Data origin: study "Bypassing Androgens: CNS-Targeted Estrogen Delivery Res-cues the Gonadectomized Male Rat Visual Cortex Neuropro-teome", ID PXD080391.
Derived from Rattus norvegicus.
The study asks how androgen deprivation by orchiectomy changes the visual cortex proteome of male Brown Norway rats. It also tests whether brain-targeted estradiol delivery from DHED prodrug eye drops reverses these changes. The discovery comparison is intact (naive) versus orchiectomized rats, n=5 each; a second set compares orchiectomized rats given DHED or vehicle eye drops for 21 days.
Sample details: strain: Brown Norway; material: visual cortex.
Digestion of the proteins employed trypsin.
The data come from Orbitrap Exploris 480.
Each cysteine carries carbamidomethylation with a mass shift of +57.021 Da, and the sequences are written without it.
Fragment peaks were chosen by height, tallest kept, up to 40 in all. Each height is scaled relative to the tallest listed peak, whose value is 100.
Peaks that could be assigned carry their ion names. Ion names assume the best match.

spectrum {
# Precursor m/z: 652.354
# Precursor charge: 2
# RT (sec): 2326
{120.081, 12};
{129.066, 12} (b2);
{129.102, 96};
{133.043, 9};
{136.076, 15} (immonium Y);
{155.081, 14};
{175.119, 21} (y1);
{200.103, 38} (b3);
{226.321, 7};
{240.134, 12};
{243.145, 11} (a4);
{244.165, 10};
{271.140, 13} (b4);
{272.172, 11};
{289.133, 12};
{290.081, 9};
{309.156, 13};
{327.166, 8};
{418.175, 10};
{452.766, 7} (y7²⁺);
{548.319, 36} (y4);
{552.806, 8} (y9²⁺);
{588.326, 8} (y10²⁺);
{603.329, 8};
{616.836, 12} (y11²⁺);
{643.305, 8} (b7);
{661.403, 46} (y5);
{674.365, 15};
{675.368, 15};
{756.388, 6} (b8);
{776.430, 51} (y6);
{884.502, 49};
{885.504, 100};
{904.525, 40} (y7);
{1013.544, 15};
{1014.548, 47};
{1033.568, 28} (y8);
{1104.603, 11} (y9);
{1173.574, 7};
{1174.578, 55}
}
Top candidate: AGAAEKDLPLYR (0.99)
Mods: none
Formula: C58H94N16O18
Theoretical neutral mass: 1302.6932 Da
Intensity explained: 41%
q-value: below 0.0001
Protein: Gamma-enolase (Eno2, P07323)
Protein's organism: Rattus norvegicus
Probably co-isolated: KCEPIAMTVPR/2 at m/z 651.34, with y2 272.172 | b2 289.133 | b3 418.175 | y5 603.329 | y6 674.365 | y8 884.502 | y9 1013.544 | y10 1173.574